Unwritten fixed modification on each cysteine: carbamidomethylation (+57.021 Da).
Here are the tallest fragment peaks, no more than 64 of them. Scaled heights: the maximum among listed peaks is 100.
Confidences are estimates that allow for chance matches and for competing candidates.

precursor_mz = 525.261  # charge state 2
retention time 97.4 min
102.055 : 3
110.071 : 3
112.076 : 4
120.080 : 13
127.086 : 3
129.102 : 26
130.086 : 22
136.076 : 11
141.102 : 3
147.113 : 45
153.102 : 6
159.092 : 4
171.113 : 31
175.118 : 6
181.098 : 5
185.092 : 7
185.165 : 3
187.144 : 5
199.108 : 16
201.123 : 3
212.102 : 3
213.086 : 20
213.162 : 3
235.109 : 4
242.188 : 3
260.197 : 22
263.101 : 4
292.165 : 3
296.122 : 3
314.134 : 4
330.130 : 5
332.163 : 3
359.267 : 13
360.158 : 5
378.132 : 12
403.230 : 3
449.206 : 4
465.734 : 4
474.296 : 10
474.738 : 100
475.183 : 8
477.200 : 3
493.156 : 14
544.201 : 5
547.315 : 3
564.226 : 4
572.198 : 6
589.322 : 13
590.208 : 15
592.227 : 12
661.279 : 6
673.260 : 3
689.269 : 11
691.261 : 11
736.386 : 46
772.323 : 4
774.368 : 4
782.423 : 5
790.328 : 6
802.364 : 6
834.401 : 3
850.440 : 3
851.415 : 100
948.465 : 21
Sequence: TPN[Deamidated]FDDVLK (0.99)
Modified residues: deamidation on N3 | Explained intensity: 82% | Bonds covered: 8 of 8 | Organism: Saccharomyces cerevisiae | Neutral mass: 1048.507 Da
Annotation:
- 147.113: y1
- 260.197: y2
- 359.267: y3
- 474.296: y4
- 589.322: y5
- 736.386: y6
- 851.415: y7
- 948.465: y8
- 474.738: y8++
- 199.108: b2
- 314.134: b3
- 691.261: b6
- 790.328: b7
- 129.102: y1-H2O
- 130.086: y1-NH3
- 242.188: y2-H2O
- 834.401: y7-NH3
- 465.734: y8-H2O++
- 181.098: b2-H2O
- 296.122: b3-H2O
- 772.323: b7-H2O
- 171.113: a2
- 185.092: internal PN[Deamidated]-CO
- 185.165: internal VL-CO
- 213.086: internal PN[Deamidated]
- 213.162: internal VL
- 235.109: internal N[Deamidated]F-CO
- 263.101: internal N[Deamidated]F
- 330.130: internal DDV
- 360.158: internal PN[Deamidated]F
- 378.132: internal N[Deamidated]FD
- 475.183: internal PN[Deamidated]FD
- 477.200: internal FDDV
- 493.156: internal N[Deamidated]FDD
- 590.208: internal PN[Deamidated]FDD
- 120.080: immonium F

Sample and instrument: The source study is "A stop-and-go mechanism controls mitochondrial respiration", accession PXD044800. This one is from Saccharomyces cerevisiae. Sample details: material: mitochondria. Proteins were cut into peptides with trypsin. Instrument for these spectra: Orbitrap Exploris 480.